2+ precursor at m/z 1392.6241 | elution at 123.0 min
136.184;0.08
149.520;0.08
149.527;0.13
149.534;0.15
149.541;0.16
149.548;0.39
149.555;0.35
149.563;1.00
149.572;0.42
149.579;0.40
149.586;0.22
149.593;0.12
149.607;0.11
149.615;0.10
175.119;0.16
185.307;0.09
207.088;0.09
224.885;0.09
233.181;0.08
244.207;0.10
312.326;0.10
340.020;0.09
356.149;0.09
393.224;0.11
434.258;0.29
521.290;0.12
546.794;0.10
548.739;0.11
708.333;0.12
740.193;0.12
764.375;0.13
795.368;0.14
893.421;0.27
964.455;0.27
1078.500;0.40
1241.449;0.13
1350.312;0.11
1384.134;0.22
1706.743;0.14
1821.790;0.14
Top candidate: [+304.2071]-ESENEANPEEQGLEESGEEFAR
Conf.: highly likely
Elemental formula: C108[13C]7H175N29[15N]2O49
Monoisotopic mass: 2783.2330 Da
Protein match: Protein Noxp20 (Fam114a1, Q9D281)
Measured neutral mass: 2783.234 Da
Order not shown by the fragments: E3-N4, P8-E15, G17-E19, F20-A21
Identified fragments:
136.184;0.08 unassigned
149.520;0.08 unassigned
149.527;0.13 unassigned
149.534;0.15 unassigned
149.541;0.16 unassigned
149.548;0.39 unassigned
149.555;0.35 unassigned
149.563;1.00 unassigned
149.572;0.42 unassigned
149.579;0.40 unassigned
149.586;0.22 unassigned
149.593;0.12 unassigned
149.607;0.11 unassigned
149.615;0.10 unassigned
175.119;0.16 y1
185.307;0.09 unassigned
207.088;0.09 unassigned
224.885;0.09 unassigned
233.181;0.08 unassigned
244.207;0.10 unassigned
312.326;0.10 unassigned
340.020;0.09 unassigned
356.149;0.09 PEE internal
393.224;0.11 y3
434.258;0.29 b1
521.290;0.12 b2
546.794;0.10 unassigned
548.739;0.11 unassigned
708.333;0.12 y6
740.193;0.12 unassigned
764.375;0.13 b4
795.368;0.14 y7
893.421;0.27 b5
964.455;0.27 b6
1078.500;0.40 b7
1241.449;0.13 unassigned
1350.312;0.11 unassigned
1384.134;0.22 unassigned
1706.743;0.14 y15
1821.790;0.14 unassigned

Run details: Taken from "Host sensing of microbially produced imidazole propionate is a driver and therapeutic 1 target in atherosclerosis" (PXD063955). Material from Mus musculus was analysed. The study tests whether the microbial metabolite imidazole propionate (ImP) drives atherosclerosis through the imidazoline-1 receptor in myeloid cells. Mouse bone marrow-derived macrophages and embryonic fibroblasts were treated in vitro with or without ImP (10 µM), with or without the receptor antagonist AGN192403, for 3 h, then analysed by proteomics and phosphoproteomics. Protease for the digest: trypsin. The instrument was Orbitrap Fusion, and the fragmentation method was HCD.